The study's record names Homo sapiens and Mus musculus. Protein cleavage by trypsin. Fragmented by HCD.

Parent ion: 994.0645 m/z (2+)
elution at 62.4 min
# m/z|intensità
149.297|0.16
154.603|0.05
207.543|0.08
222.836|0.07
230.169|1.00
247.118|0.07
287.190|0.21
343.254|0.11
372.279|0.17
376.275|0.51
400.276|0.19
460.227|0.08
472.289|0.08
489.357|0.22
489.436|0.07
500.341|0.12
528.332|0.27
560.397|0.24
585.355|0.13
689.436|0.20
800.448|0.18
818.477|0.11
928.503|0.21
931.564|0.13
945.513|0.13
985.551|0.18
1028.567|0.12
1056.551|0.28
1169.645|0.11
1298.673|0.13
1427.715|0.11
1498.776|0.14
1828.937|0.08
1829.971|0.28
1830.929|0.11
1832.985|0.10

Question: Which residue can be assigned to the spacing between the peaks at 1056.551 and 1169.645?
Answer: Spacing 113.094 -> leucine or isoleucine (L/I), residue mass 113.084.

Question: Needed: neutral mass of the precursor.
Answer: It is 1986.114 Da, since (m/z − 1.00728) × 2 gives that value.

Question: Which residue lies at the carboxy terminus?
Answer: K (lysine).

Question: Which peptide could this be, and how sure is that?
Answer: [+229.1629]-GLQGTNQQLEEALK[+229.1629]
Assignment confidence: confident, 99%

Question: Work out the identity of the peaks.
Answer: whole tag 230.169, y1 376.275, b8 1056.551, b3 528.332, y3 560.397, y2 489.357, b1 287.190, b7 928.503, y4 689.436, b2 400.276, precursor-NH3++ 985.551, b6 800.448, a2 372.279, b12 1498.776, b10 1298.673, b4 585.355, y6 931.564, a3 500.341, a8 1028.567, b11 1427.715, y5 818.477, b9 1169.645